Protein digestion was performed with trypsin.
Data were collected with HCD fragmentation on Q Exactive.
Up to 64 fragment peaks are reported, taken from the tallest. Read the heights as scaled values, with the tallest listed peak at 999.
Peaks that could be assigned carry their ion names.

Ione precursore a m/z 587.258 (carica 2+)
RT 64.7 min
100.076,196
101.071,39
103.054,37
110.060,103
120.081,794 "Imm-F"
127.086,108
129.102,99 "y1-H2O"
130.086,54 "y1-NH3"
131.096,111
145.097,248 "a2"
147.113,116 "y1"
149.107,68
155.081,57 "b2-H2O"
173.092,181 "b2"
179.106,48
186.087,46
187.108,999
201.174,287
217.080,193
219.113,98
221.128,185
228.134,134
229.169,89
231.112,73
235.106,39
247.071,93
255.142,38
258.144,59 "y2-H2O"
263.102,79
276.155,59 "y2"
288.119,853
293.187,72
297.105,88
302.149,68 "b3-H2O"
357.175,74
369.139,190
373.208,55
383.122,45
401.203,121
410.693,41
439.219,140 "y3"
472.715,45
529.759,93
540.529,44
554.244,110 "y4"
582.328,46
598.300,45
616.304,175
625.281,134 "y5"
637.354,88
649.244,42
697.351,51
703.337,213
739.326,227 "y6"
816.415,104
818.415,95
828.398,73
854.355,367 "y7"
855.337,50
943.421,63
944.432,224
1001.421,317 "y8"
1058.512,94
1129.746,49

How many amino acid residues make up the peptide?
It has 10 residues.

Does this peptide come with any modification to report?
Nope.

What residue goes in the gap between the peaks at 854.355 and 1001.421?
Peak-to-peak difference 147.066; matches phenylalanine (F), residue mass 147.068.

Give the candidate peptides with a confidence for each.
{"ATFDNADYEK": "near certain, 99%"}

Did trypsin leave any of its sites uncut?
Missed sites: 0.